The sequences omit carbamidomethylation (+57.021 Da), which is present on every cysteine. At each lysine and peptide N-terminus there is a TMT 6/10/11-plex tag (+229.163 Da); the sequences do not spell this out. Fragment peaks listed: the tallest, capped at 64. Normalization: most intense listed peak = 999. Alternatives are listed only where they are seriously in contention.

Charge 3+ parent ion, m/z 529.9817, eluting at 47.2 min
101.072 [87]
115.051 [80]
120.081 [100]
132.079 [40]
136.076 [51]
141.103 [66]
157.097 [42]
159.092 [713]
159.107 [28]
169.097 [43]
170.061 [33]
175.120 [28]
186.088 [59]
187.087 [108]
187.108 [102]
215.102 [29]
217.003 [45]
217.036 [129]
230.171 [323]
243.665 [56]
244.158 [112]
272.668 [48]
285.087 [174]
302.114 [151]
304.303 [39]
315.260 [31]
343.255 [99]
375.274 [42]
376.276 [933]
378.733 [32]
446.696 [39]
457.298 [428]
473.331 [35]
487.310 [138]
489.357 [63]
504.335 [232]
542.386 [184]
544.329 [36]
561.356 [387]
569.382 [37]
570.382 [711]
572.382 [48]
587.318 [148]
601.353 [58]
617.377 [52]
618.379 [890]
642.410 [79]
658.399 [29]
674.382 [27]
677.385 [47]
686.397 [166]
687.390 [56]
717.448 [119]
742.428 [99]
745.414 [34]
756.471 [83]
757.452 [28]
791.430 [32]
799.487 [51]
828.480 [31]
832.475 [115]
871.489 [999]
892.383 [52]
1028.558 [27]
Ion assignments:
y1	376.276
y2	504.335
y3	561.356
y4	618.379
y5	717.448
y6	832.475
b1	343.255
b2	457.298
b3	570.382
b5	871.489
y2-NH3	487.310
y2-NH3++	244.158
y3-NH3	544.329
y3-NH3++	272.668
y4-NH3	601.353
a1	315.260
a3	542.386
GG internal	115.051
VG internal	157.097
GQ internal	186.088
DV-CO internal	187.108
DV internal	215.102
WD internal	302.114
immonium Q	101.072
immonium W	159.092
intact tag	230.171
Peptide matches: {"LNIWDVGGQK": 0.99}
Formula: C67[13C]8H120N16[15N]2O19
Monoisotopic mass: 1586.9186 Da
Error: +2.9 ppm
Share of listed intensity explained: 76%
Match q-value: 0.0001
Source protein: ADP-ribosylation factor-like protein 2 (Arl2, O08697)
Protein positions: 62-71
Order not fixed by the main ion series: none

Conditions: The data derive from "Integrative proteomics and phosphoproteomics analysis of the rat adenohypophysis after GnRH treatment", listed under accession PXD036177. Sample: Rattus norvegicus. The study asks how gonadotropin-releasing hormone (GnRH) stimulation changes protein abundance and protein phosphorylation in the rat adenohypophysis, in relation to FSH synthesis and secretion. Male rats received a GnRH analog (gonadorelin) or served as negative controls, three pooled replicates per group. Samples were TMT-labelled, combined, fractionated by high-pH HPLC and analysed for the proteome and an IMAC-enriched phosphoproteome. Conditions of this sample: material: adenohypophysis; multiplexed conditions: negative control and GnRH (gonadorelin) treated. Cleavage enzyme: trypsin. The fragmentation method was HCD, and the measurements were made on Q Exactive HF.